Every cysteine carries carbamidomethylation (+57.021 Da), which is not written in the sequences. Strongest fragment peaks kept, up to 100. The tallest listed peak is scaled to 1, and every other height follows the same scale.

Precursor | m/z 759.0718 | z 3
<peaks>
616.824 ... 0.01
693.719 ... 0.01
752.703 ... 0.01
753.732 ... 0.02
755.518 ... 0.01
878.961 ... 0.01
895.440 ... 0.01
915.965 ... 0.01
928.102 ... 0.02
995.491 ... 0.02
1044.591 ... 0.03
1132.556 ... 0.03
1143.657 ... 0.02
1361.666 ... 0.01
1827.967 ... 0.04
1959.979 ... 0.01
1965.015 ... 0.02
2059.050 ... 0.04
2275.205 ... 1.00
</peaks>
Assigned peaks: 755.518 = y6, 995.491 = b10, 1044.591 = y8, 1132.556 = b11, 1143.657 = y9, 2275.205 = prec
Proposed peptide: TPLHAAAFADHVECLQLLLR (possible, 60%); alternatively none of these (possible, 40%)

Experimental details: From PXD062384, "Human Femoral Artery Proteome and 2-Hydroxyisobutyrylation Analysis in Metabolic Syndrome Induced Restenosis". Sample organism: Homo sapiens. Digested with trypsin. Analysis was carried out on timsTOF Pro. Processing: isotope clusters collapsed and converted to charge 1; other peaks left as measured.